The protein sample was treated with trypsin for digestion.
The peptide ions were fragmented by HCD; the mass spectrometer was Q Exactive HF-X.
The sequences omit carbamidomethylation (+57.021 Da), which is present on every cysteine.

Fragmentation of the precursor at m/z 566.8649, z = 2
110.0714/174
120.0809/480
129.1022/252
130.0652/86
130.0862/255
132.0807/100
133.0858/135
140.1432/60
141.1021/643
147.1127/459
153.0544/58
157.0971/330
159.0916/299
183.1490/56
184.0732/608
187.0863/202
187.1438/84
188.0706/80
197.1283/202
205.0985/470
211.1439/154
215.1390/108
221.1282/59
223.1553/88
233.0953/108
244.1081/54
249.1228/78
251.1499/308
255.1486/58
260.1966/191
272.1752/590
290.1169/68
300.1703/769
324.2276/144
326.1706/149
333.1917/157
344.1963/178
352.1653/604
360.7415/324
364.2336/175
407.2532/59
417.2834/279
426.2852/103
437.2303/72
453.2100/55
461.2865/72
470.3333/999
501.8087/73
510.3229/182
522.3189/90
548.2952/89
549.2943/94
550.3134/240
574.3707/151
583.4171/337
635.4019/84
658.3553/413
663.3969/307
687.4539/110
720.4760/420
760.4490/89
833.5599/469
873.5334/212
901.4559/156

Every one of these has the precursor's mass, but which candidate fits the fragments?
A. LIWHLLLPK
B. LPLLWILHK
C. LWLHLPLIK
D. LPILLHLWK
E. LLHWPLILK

Pick C, LWLHLPLIK.

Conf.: 0.99
Ions assigned: y1+ 147.11, y2+ 260.20, y4+ 470.33, y5+ 583.42, y6+ 720.48, y6++ 360.74, y7+ 833.56, y7++ 417.28, y8++ 510.32, b2+ 300.17, b4+ 550.31, b5+ 663.40, b6+ 760.45, b7+ 873.53, y1-H2O+ 129.10, y1-NH3+ 130.09, y8-NH3++ 501.81, a2+ 272.18, a4+ 522.32, a5+ 635.40, internal-LP-CO 183.15, internal-LP 211.14, internal-LH-CO 223.16, internal-LH 251.15, internal-LPL 324.23, internal-LHL 364.23, internal-WLH 437.23, internal-LHLP 461.29, imm. H 110.07, imm. W 159.09